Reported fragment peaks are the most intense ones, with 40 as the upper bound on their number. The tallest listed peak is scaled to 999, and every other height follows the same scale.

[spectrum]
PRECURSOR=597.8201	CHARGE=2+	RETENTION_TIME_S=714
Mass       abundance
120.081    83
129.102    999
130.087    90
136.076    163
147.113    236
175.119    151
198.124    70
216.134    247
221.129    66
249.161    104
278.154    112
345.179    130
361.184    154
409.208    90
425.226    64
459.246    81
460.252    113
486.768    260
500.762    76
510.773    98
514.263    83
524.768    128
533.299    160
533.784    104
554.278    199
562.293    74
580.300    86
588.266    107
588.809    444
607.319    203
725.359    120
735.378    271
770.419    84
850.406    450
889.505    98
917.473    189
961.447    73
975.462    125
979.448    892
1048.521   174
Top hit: ELRDKQFMK
Probability correct: 99%
Formula: C52H87N15O15S
Calculated mass: 1193.6227 Da
Mass error: +2.5 ppm
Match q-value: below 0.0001
Species: Cellulophaga lytica
Order not shown by the fragments: L2-D4, K5-Q6
Assignments: immonium F (120.081), y1-H2O (129.102), y1-NH3 (130.087), y1 (147.113), y2 (278.154), y3 (425.226), b7 2+ (459.246), b4 (514.263), b8 2+ (524.768), y8 2+ (533.299), precursor-H2O 2+ (588.809), b6 (770.419), b8 (1048.521)
Another precursor seems to contribute: SKEDQFVGER/2 at m/z 597.79, with y1 (175.119), b2 (216.134), b3 (345.179), y3 (361.184), y4 (460.252), b5 (588.266), y5 (607.319), y6 (735.378), y7 (850.406), y8 (979.448)

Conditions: Organisms in this study: Cellulophaga lytica and Pseudosulfitobacter pseudonitzschiae. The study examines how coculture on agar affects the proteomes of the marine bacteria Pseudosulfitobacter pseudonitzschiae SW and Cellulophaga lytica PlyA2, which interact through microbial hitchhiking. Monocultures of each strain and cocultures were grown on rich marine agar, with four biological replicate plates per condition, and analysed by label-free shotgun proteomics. Recorded for this sample: material: cells from agar colonies; medium: RMAR agar (1.2% agar). The proteins had been digested by trypsin. Measured on Orbitrap Exploris 480 (HCD).